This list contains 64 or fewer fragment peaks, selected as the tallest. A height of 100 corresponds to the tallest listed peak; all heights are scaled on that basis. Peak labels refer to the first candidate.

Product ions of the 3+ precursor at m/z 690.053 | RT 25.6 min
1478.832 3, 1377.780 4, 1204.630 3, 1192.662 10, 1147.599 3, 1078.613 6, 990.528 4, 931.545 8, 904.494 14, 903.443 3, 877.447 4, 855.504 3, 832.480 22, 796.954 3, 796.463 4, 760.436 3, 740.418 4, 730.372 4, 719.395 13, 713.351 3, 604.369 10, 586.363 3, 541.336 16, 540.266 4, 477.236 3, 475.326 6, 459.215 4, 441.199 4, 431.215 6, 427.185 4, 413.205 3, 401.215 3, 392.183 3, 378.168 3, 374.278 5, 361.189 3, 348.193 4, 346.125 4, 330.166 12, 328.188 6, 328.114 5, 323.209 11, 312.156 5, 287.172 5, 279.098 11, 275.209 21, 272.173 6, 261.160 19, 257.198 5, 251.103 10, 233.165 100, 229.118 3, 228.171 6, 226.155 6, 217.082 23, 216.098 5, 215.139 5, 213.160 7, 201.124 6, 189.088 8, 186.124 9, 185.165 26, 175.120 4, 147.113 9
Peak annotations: 147.113 (y1 +K), 275.209 (y2 +K), 374.278 (y3 +V), 475.326 (y4 +T), 604.369 (y5 +E), 719.395 (y6 +D), 832.480 (y7 +L), 931.545 (y8 +V), 1078.613 (y9 +F), 1192.662 (y10 +N), 1377.780 (y12 +GK), 1478.832 (y13 +T), 796.463 (y14^2 +L), 904.494 (y16^2 +SE), 261.160 (b2 +FI), 348.193 (b3 +S), 477.236 (b4 +E), 990.528 (b9), 257.198 (y2-18), 586.363 (y5-18), 730.372 (b7-18), 233.165 (a2), 185.165 (int. VL-28), 186.124 (int. GK), 189.088 (int. SE-28), 201.124 (int. IS), 213.160 (int. VL), 215.139 (int. LT), 217.082 (int. SE), 228.171 (int. VK), 229.118 (int. LD), 287.172 (int. TGK), 312.156 (int. ISE-18), 328.114 (int. DET-18), 328.188 (int. VLD), 330.166 (int. ISE), 346.125 (int. DET), 361.189 (int. NFV), 401.215 (int. TGKN), 431.215 (int. SELT)
Potential peptides: {"FISELTGKNFVLDETVKK": 0.99}
Formula: C95H154N22O29
Intensity explained: 78%
Bond coverage: 15 of 17
Protein: Putative general secretion pathway protein D (NITMOv2_4575, A0A0K2GJ26)
Taxon: Nitrospira moscoviensis
Residues the ladder does not order: F1-I2, G7-K8

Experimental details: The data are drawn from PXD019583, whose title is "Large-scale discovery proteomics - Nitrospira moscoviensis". Origin (species): Nitrospira moscoviensis. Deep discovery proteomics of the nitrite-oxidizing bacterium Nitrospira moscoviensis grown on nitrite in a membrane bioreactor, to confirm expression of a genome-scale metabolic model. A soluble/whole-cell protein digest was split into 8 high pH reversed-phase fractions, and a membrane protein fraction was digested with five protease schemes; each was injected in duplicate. The sample: strain: M-1; genome: NZ_CP011801.1; material: cells; medium: NOB mineral salts medium with nitrite; setting: membrane bioreactor, steady state; extract: membrane protein fraction (DDM solubilised). The peptides come from proteins digested with trypsin. Mass spectrometer used: Q Exactive.